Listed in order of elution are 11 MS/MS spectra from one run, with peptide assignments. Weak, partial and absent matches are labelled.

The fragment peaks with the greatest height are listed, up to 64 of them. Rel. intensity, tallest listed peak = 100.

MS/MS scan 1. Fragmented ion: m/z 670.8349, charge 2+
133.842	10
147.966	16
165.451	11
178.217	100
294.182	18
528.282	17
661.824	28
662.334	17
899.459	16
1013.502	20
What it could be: {"QAQNEK[GG]SFFK": "90%"}
Source protein: ATPase WRNIP1 (WRNIP1, Q96S55)
Protein's organism: Homo sapiens
Measured neutral mass: 1339.655 Da
Residues whose order the peaks leave open: Q1-Q3, E5-K6, S7-F8, F9-K10
Peak identities:
133.842	10 n/a
147.966	16 n/a
165.451	11 n/a
178.217	100 n/a
294.182	18 y2
528.282	17 y4
661.824	28 parent-H2O²⁺
662.334	17 n/a
899.459	16 y6
1013.502	20 y7

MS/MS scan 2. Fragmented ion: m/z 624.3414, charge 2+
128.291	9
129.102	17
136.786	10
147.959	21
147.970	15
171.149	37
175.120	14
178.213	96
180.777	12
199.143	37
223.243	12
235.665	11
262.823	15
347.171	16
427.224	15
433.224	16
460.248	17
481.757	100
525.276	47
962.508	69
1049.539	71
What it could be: {"VVSPK[GG]YLGDR": "99%"}
Source protein: ADP-ribosylation factor-binding protein GGA3 (GGA3, Q9NZ52)
Protein's organism: Homo sapiens
Measured neutral mass: 1246.668 Da
Residues whose order the peaks leave open: K5-Y6, G8-D9
Peak identities:
128.291	9 n/a
129.102	17 n/a
136.786	10 n/a
147.959	21 n/a
147.970	15 n/a
171.149	37 a2
175.120	14 y1
178.213	96 n/a
180.777	12 n/a
199.143	37 b2
223.243	12 n/a
235.665	11 n/a
262.823	15 n/a
347.171	16 y3
427.224	15 n/a
433.224	16 y6²⁺
460.248	17 y4
481.757	100 y7²⁺
525.276	47 y8²⁺
962.508	69 y7
1049.539	71 y8

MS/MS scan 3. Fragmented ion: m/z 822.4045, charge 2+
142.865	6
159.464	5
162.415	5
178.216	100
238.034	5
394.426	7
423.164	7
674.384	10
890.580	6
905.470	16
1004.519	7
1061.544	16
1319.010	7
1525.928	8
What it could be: {"GFSQYGVSGSPTK[GG]SK": "85%", "GFSQYGVSGSPTKSK[GG]": "5%"}
Localization is not certain.
Source protein: GATOR2 complex protein MIOS (MIOS, Q9NXC5)
Protein's organism: Homo sapiens
Measured neutral mass: 1642.794 Da
Residues whose order the peaks leave open: G1-Y5, S8-S10, P11-K15
Peak identities (first sequence):
142.865	6 n/a
159.464	5 n/a
162.415	5 n/a
178.216	100 n/a
238.034	5 n/a
394.426	7 n/a
423.164	7 n/a
674.384	10 y5
890.580	6 n/a
905.470	16 y8
1004.519	7 y9
1061.544	16 y10
1319.010	7 n/a
1525.928	8 n/a

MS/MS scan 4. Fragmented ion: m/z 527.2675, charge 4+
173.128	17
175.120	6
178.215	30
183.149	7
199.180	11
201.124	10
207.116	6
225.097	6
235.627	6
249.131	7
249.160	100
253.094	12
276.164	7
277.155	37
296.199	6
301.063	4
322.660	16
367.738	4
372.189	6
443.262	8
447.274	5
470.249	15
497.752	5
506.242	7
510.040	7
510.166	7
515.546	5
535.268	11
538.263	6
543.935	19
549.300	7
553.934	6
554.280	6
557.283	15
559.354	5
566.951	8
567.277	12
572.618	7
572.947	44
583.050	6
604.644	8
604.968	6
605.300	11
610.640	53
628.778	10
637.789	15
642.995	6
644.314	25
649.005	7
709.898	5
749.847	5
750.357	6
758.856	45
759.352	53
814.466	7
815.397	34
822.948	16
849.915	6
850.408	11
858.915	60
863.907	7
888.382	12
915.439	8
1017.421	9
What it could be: {"YLLSLK[GG]EKEEDSSGHTR": "98%"}
Source protein: DNA mismatch repair protein Msh6 (MSH6, P52701)
Protein's organism: Homo sapiens
Measured neutral mass: 2105.041 Da
Residues whose order the peaks leave open: Y1-L2, E7-K8
Peak identities:
173.128	17 internal LS-CO
175.120	6 y1
178.215	30 n/a
183.149	7 n/a
199.180	11 n/a
201.124	10 internal LS
207.116	6 y3²⁺
225.097	6 n/a
235.627	6 y4²⁺
249.131	7 n/a
249.160	100 a2
253.094	12 n/a
276.164	7 y2
277.155	37 b2
296.199	6 n/a
301.063	4 n/a
322.660	16 y6²⁺
367.738	4 n/a
372.189	6 internal K[GG]E
443.262	8 internal SLK[GG]
447.274	5 n/a
470.249	15 y4
497.752	5 n/a
506.242	7 y12³⁺
510.040	7 n/a
510.166	7 n/a
515.546	5 n/a
535.268	11 n/a
538.263	6 n/a
543.935	19 y13³⁺
549.300	7 n/a
553.934	6 n/a
554.280	6 n/a
557.283	15 y5
559.354	5 n/a
566.951	8 n/a
567.277	12 n/a
572.618	7 n/a
572.947	44 y14³⁺
583.050	6 n/a
604.644	8 n/a
604.968	6 n/a
605.300	11 n/a
610.640	53 y15³⁺
628.778	10 y11-H2O²⁺
637.789	15 y11²⁺
642.995	6 n/a
644.314	25 y6
649.005	7 n/a
709.898	5 n/a
749.847	5 y12-H2O²⁺
750.357	6 n/a
758.856	45 y12²⁺
759.352	53 y7
814.466	7 n/a
815.397	34 y13²⁺
822.948	16 n/a
849.915	6 y14-H2O²⁺
850.408	11 y14-NH3²⁺
858.915	60 y14²⁺
863.907	7 n/a
888.382	12 y8
915.439	8 n/a
1017.421	9 y9

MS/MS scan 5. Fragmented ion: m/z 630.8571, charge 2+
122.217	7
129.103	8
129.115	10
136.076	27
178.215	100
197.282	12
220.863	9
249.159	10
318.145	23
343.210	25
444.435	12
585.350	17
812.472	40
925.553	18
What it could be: {"ATYINLK[GG]PAR": "90%"}
Source protein: CUE domain-containing protein 2 (CUEDC2, Q9H467)
Protein's organism: Homo sapiens
Measured neutral mass: 1259.700 Da
Residues whose order the peaks leave open: A1-Y3, N5-L6, P8-R10
Peak identities:
122.217	7 n/a
129.103	8 n/a
129.115	10 immonium R
136.076	27 immonium Y
178.215	100 n/a
197.282	12 n/a
220.863	9 n/a
249.159	10 n/a
318.145	23 b3-H2O
343.210	25 y3
444.435	12 n/a
585.350	17 y4
812.472	40 y6
925.553	18 y7

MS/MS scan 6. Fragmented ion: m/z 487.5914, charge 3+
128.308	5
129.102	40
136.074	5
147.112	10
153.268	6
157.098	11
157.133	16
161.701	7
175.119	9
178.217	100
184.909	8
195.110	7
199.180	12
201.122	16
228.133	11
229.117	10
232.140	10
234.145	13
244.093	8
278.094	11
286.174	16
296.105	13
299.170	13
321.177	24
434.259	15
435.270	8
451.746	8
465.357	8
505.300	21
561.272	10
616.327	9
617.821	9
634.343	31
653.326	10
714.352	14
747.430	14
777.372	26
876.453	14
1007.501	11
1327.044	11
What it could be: {"LDQDK[GG]IEALSSK": "99%"}
Source protein: TNF receptor-associated factor 2 (TRAF2, Q12933)
Protein's organism: Homo sapiens
Measured neutral mass: 1459.752 Da
Residues whose order the peaks leave open: L1-D2, Q3-K5
Peak identities:
128.308	5 n/a
129.102	40 y1-H2O
136.074	5 n/a
147.112	10 y1
153.268	6 n/a
157.098	11 n/a
157.133	16 n/a
161.701	7 n/a
175.119	9 n/a
178.217	100 n/a
184.909	8 n/a
195.110	7 n/a
199.180	12 n/a
201.122	16 a2
228.133	11 n/a
229.117	10 b2
232.140	10 n/a
234.145	13 y2
244.093	8 n/a
278.094	11 n/a
286.174	16 n/a
296.105	13 n/a
299.170	13 n/a
321.177	24 y3
434.259	15 y4
435.270	8 n/a
451.746	8 n/a
465.357	8 n/a
505.300	21 y5
561.272	10 n/a
616.327	9 y6-H2O
617.821	9 n/a
634.343	31 y6
653.326	10 n/a
714.352	14 b5
747.430	14 y7
777.372	26 n/a
876.453	14 n/a
1007.501	11 n/a
1327.044	11 n/a

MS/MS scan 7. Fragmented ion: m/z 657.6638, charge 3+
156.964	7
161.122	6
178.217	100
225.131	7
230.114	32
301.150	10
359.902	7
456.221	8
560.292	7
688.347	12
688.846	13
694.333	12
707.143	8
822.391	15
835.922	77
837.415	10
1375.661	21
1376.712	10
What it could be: {"TQAPPTPDK[GG]VQMTWTR": "90%"}
Source protein: Solute carrier family 12 member 7 (SLC12A7, Q9Y666)
Protein's organism: Homo sapiens
Measured neutral mass: 1969.970 Da
Residues whose order the peaks leave open: T1-Q2, P4-T6, P7-V10, M12-R16
Peak identities:
156.964	7 n/a
161.122	6 n/a
178.217	100 n/a
225.131	7 n/a
230.114	32 b2
301.150	10 b3
359.902	7 n/a
456.221	8 n/a
560.292	7 n/a
688.347	12 y10²⁺
688.846	13 y10²⁺ 13C
694.333	12 y5
707.143	8 n/a
822.391	15 y6
835.922	77 y13²⁺
837.415	10 n/a
1375.661	21 y10
1376.712	10 n/a

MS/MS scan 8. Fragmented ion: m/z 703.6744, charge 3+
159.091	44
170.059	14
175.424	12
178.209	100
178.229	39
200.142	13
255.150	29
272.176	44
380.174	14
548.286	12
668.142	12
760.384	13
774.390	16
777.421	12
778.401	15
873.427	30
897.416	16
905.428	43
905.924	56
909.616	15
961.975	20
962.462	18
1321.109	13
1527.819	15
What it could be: {"WLDM[Oxidation]LNNWDKWMAK[GG]K": "60%", "WLDM[Oxidation]LNNWDKWMAKK[GG]": "30%", "other": "10%"}
Localization is not certain.
Source protein: TBC1 domain family member 10A (TBC1D10A, Q9BXI6)
Protein's organism: Homo sapiens
Measured neutral mass: 2108.001 Da
Peak identities (first sequence):
159.091	44 immonium W
170.059	14 n/a
175.424	12 n/a
178.209	100 n/a
178.229	39 n/a
200.142	13 n/a
255.150	29 n/a
272.176	44 a2
380.174	14 n/a
548.286	12 n/a
668.142	12 n/a
760.384	13 y5-NH3
774.390	16 y11²⁺
777.421	12 y5
778.401	15 n/a
873.427	30 y13-CH4SO²⁺
897.416	16 n/a
905.428	43 y13²⁺
905.924	56 y13²⁺ 13C
909.616	15 n/a
961.975	20 y14²⁺
962.462	18 n/a
1321.109	13 n/a
1527.819	15 n/a

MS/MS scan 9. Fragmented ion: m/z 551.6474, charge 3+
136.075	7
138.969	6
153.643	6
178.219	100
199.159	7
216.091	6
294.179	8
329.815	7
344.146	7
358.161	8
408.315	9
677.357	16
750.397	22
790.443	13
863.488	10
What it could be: {"K[GG]ALYSILDEVIFK": "90%"}
Source protein: IQ calmodulin-binding motif-containing protein 1 (IQCB1, Q15051)
Protein's organism: Homo sapiens
Measured neutral mass: 1651.920 Da
Residues whose order the peaks leave open: K1-S5, D8-I11, F12-K13
Peak identities:
136.075	7 immonium Y
138.969	6 n/a
153.643	6 n/a
178.219	100 n/a
199.159	7 n/a
216.091	6 n/a
294.179	8 y2
329.815	7 n/a
344.146	7 internal DEV
358.161	8 internal LDE
408.315	9 n/a
677.357	16 b5
750.397	22 y6
790.443	13 b6
863.488	10 y7

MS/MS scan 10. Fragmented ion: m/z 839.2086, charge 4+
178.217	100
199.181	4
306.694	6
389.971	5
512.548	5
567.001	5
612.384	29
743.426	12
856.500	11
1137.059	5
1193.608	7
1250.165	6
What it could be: {"C[Carbamidomethyl]LQTLLDTK[GG]FVHFIDAPSLALIMPIVQR": "60%", "other": "40%"}
Measured neutral mass: 3352.805 Da
Peak identities:
178.217	100 n/a
199.181	4 n/a
306.694	6 y5²⁺
389.971	5 n/a
512.548	5 n/a
567.001	5 n/a
612.384	29 y5
743.426	12 y6
856.500	11 y7
1137.059	5 n/a
1193.608	7 n/a
1250.165	6 n/a

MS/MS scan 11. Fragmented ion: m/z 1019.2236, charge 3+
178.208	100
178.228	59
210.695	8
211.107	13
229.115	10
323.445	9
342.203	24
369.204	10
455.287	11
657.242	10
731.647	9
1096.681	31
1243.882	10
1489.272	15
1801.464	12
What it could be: {"[Acetyl]-SVLISQSVINYVEEENIPALK[GG]ALLEK": "50%", "[Acetyl]-SVLISQSVINYVEEENIPALKALLEK[GG]": "10%", "other": "40%"}
Localization is not certain.
Measured neutral mass: 3054.649 Da
Peak identities (first sequence):
178.208	100 n/a
178.228	59 n/a
210.695	8 n/a
211.107	13 b2-H2O
229.115	10 b2
323.445	9 n/a
342.203	24 b3
369.204	10 n/a
455.287	11 b4
657.242	10 n/a
731.647	9 n/a
1096.681	31 y9
1243.882	10 n/a
1489.272	15 n/a
1801.464	12 n/a

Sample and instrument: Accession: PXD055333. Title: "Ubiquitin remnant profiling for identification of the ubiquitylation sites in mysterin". organism=Homo sapiens. The digestion used trypsin. Mass spectrometer: Orbitrap Fusion Lumos. Fragmentation method: HCD.